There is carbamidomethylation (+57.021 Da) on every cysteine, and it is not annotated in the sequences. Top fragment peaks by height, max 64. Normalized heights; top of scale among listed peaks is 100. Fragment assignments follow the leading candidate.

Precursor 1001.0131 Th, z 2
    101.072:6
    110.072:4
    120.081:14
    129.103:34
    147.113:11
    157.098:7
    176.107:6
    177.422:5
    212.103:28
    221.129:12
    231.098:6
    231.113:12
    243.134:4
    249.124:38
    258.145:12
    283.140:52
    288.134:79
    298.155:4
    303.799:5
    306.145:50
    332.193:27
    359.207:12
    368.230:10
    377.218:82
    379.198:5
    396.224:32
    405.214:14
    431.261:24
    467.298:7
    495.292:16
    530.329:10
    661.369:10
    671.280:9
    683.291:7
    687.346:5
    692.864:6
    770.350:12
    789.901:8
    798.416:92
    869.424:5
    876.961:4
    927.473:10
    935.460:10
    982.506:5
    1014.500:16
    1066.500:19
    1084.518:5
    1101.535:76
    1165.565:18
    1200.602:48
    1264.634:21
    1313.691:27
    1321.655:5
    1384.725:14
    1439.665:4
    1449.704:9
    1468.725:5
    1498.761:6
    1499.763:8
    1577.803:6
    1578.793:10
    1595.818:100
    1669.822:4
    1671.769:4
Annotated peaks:
y1 +K	147.11
y3 +GQ	332.19
y4 +V	431.26
y5 +V	530.33
y6 +M	661.37
y8 +EH	927.47
y9 +S	1014.50
y10 +S	1101.54
y11 +V	1200.60
y12 +L	1313.69
y13 +A	1384.73
y13²⁺	692.86
y14 +N	1498.76
y15 +P	1595.82
b2 +FT	249.12
b3 +G	306.15
b4 +V	405.21
b7 +PNA	687.35
y1-H2O	129.10
y2-NH3	258.15
y10-NH3	1084.52
y15-H2O	1577.80
y15-NH3	1578.79
y15-NH3²⁺	789.90
b2-H2O	231.11
b3-H2O	288.13
b13-H2O	1321.66
a2	221.13
a4	377.22
GV internal	157.10
PN internal	212.10
PNA internal	283.14
PNAL internal	396.22
PNALV internal	495.29
Imm-Q	101.07
Imm-H	110.07
Imm-F	120.08
y14 iso1	1499.76
Assignment: FTGVPNALVSSEHMVVGQK picked at isotope +1
Posterior probability: 90%
Matched intensity: 76%
Backbone bonds with an ion: 15 of 18

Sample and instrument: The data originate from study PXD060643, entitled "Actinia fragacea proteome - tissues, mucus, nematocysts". The sample comes from Actinia fragacea. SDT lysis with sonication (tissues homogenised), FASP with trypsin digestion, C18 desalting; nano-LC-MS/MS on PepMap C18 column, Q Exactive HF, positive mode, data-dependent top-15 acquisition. Experimental condition: extract: SDT buffer protein extract, trypsin digest. Digestion protease: trypsin. Tandem mass spectra were obtained on Q Exactive HF by means of HCD fragmentation.